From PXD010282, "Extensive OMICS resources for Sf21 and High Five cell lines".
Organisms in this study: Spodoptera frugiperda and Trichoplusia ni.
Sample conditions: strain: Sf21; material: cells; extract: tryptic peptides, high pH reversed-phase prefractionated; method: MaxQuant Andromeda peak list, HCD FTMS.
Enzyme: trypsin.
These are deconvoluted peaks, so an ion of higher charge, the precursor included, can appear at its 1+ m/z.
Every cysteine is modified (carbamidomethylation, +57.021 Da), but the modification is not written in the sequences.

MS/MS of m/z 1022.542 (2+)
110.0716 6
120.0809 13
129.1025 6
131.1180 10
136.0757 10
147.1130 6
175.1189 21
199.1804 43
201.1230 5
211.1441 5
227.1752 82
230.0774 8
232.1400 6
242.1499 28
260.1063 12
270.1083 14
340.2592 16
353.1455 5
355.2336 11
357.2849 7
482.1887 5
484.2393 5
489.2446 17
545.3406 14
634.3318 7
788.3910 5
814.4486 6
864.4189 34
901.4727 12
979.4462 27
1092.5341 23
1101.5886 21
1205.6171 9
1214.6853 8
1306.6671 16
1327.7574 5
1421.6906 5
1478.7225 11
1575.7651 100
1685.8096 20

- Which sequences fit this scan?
  1. VCIQDTLISLSGPN(deam)SIIGR (confidence 98%)

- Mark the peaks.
  175.1189 -> y1, 232.1400 -> y2, 545.3406 -> y5, 814.4486 -> y8, 901.4727 -> y9, 1101.5886 -> y11, 1327.7574 -> y13, 260.1063 -> b2

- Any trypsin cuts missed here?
  No missed cleavages.